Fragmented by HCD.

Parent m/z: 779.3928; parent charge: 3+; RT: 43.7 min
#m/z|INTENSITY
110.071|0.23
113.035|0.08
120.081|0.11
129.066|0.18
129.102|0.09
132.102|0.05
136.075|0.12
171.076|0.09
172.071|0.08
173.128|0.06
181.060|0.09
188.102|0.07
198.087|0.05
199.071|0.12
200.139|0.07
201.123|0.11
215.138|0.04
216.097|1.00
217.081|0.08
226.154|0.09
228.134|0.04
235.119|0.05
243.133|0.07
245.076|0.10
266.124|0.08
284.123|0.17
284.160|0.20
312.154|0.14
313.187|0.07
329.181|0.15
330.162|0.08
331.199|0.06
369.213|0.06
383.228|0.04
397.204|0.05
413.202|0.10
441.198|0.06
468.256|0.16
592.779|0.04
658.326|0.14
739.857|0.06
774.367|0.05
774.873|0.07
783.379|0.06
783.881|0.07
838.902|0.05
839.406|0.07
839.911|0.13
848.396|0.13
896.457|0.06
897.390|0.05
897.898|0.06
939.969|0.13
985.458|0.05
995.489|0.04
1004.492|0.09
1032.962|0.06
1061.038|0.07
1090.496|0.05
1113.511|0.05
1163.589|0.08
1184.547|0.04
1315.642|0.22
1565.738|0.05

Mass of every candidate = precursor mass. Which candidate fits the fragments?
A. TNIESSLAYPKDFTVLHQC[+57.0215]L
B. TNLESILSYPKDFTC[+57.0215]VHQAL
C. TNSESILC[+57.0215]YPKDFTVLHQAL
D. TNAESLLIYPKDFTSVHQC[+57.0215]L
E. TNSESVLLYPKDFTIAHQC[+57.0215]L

Selected: B, TNLESILSYPKDFTC[+57.0215]VHQAL. For the b and y ions, the match counts are 7 for A, 16 for B, 5 for C, 3 for D and 3 for E.

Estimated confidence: 99%
Peak assignments: 110.071 [H immonium]; 120.081 [F immonium]; 132.102 [y1]; 136.075 [Y immonium]; 173.128 [internal-SI-CO]; 188.102 [a2]; 198.087 [b2-H2O]; 199.071 [b2-NH3]; 200.139 [internal-NL-CO]; 201.123 [internal-SI]; 215.138 [internal-LE-CO]; 216.097 [b2]; 217.081 [internal-ES]; 226.154 [internal-PK]; 228.134 [internal-NL]; 243.133 [internal-LE]; 266.124 [internal-HQ]; 312.154 [b3-NH3]; 313.187 [y3-H2O]; 329.181 [b3]; 330.162 [internal-LES]; 331.199 [y3]; 441.198 [b4-NH3]; 468.256 [y4]; 658.326 [y11^2]; 739.857 [y12^2]; 774.367 [y13-H2O^2]; 774.873 [y13-H2O^2 M+1]; 783.379 [y13^2]; 783.881 [y13^2 M+1]; 839.911 [y14^2]; 896.457 [y15^2]; 939.969 [y16^2]; 995.489 [y17-H2O^2]; 1004.492 [y17^2]; 1061.038 [y18^2]; 1090.496 [y9]; 1315.642 [y11]; 1565.738 [y13]